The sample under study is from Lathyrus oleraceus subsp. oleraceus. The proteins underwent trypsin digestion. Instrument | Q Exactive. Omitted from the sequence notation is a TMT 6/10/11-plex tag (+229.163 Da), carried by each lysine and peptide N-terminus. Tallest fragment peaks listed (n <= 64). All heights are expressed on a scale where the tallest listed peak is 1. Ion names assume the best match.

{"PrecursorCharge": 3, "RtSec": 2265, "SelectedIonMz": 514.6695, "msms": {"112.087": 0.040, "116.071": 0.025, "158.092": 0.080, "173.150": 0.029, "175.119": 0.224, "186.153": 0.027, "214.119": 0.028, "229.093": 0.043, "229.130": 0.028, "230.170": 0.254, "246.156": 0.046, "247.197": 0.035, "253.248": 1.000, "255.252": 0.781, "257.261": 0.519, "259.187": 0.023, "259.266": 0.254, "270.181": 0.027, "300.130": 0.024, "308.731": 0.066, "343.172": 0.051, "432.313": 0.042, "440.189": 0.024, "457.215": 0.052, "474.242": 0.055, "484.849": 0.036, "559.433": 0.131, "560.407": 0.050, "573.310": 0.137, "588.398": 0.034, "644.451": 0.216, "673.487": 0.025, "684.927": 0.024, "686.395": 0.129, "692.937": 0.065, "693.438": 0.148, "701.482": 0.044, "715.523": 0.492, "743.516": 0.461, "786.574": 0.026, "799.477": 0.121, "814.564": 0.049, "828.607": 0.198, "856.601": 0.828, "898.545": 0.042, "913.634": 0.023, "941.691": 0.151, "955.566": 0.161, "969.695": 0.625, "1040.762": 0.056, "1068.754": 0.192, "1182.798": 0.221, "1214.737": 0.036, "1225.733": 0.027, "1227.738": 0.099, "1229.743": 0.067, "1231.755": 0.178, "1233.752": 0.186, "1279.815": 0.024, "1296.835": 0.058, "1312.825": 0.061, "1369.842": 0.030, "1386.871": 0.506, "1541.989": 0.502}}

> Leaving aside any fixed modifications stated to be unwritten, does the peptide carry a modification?
None to report.

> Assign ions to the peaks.
* 112.087 = imm(R-NH3)
* 158.092 = y1-NH3
* 175.119 = y1
* 214.119 = internal-VN
* 229.093 = internal-NN
* 229.130 = y2-NH3
* 230.170 = intact tag
* 246.156 = y2
* 270.181 = internal-GVL
* 300.130 = internal-NNA
* 343.172 = y3-NH3
* 457.215 = y4-NH3
* 474.242 = y4
* 559.433 = a1
* 573.310 = y5
* 644.451 = b2
* 686.395 = y6
* 715.523 = a3
* 743.516 = b3
* 799.477 = y7
* 828.607 = a4
* 856.601 = b4
* 898.545 = y8
* 941.691 = a5
* 955.566 = y9
* 969.695 = b5
* 1040.762 = a6
* 1068.754 = b6
* 1182.798 = b7
* 1279.815 = b8-NH3
* 1296.835 = b8
* 1541.989 = precursor

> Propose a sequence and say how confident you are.
KGVLIVNNAR
How sure: 99%

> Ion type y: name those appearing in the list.
y1, y2, y4, y5, y6, y7, y8 and y9.